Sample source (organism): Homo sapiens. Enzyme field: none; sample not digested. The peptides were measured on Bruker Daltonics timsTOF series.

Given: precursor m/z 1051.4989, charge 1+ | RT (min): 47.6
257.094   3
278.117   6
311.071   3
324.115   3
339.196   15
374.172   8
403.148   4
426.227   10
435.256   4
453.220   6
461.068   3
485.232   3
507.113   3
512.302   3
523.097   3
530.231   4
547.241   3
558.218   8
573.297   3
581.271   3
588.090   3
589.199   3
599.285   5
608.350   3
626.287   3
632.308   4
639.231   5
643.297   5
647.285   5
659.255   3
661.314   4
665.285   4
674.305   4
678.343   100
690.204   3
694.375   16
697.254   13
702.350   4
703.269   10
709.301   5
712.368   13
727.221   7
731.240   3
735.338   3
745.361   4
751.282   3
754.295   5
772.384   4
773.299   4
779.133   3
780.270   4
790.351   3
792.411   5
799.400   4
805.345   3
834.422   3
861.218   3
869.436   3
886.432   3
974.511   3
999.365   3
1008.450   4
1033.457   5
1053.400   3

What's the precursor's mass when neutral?
The value is 1050.492 Da, the product of (m/z − 1.00728) and 1.

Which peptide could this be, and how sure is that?
#1 LMEPGAMRF (prob. 0.85)
#2 EMIPQISSF (prob. 0.05)
More than one peptide fits the precursor and some of the fragments.

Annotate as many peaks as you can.
374.172 b3; 453.220 y3; 581.271 y5; 599.285 b6; 661.314 y6-NH3; 678.343 y6; 790.351 y7-NH3; 886.432 b8; 1033.457 p-H2O